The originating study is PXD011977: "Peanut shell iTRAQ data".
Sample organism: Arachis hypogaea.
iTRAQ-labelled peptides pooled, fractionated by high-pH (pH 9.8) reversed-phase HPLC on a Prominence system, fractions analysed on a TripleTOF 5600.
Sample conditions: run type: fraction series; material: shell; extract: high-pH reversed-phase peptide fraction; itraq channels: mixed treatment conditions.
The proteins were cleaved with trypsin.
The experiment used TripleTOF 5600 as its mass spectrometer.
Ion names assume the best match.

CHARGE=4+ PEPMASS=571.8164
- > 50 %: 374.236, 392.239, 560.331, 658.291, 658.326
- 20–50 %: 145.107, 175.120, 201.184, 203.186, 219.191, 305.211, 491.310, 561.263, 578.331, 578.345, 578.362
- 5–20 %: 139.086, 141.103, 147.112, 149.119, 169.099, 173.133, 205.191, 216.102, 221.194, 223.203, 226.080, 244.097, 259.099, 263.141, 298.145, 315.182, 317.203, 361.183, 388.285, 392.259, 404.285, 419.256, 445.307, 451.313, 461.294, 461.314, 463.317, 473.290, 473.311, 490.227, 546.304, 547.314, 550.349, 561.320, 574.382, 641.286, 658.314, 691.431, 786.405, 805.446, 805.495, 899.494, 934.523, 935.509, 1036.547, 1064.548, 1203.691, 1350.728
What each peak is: {"175.120": "y1 +R", "361.183": "y3 +GE", "490.227": "y4 +E", "561.263": "y5 +A", "658.314": "y6 +P", "1203.691": "y8 +LK[iTRAQ8plex]", "392.239": "b1 +[iTRAQ8plex]-S", "491.310": "b2 +V", "578.345": "b3 +S", "691.431": "b4 +I", "934.523": "b6 +NE", "641.286": "y6-NH3", "473.311": "b2-H2O", "560.331": "b3-H2O", "1064.548": "b7-NH3", "463.317": "a2", "550.349": "a3", "305.211": "tag ion"}
Possible sequences:
1. [iTRAQ8plex]-SVSINEFLK[iTRAQ8plex]PAEGER 99%
Modifications: an iTRAQ 8-plex tag on the N-terminus and an iTRAQ 8-plex tag on K9
Chemical formula: C87[13C]14H166N26[15N]2O31
Backbone bonds with an ion: 11 of 14
Neutral mass: 2283.236 Da
Stretches of unproven order: N5-E6, L8-K9, G13-E14